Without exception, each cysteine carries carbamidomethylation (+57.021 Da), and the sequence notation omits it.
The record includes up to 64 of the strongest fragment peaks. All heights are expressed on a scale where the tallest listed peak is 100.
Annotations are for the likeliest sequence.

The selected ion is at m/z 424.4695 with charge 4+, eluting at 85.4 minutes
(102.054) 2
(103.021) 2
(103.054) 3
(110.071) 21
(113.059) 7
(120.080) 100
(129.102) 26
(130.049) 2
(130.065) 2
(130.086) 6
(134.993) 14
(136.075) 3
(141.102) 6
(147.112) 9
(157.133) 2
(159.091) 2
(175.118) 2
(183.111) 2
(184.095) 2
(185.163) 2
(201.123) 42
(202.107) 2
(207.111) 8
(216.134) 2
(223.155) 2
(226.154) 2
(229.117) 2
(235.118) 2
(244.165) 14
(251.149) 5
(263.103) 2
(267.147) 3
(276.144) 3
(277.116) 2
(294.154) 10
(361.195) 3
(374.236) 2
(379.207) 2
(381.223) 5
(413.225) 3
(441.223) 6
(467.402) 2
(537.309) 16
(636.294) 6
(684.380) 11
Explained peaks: 147.112: y1 | 244.165: y2 | 381.223: y3 | 537.309: y5 | 684.380: y6 | 229.117: b2 | 129.102: y1-H2O | 130.086: y1-NH3 | 226.154: y2-H2O | 201.123: a2 | 216.134: int. SK | 235.118: int. HP | 263.103: int. FD | 294.154: int. GVH | 441.223: int. FGVH | 110.071: Imm-H | 120.080: Imm-F
Best candidate: DLSKFDASFFGVHPK 90%
PTMs: none; Chemical formula: C80H115N19O22; Calculated monoisotopic mass: 1693.8464 Da; Mass error: +1.5 ppm; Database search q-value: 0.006; Taxon: Mus musculus; Observed mass: 1693.849 Da; Order not fixed by the main ion series: D1-L2, S3-F9, G11-V12

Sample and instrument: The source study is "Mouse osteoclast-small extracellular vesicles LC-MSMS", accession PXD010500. The sample material stems from Mus musculus. The sample: strain: RAW264.7; material: small extracellular vesicles from maturing osteoclasts; treatment: RANKL 100 ng/mL and M-CSF 10 ng/mL; medium: alpha-MEM with 10% FBS; extract: 100,000 g pellet, tryptic digest. The proteins were cleaved with trypsin. The peptides were measured on Q Exactive.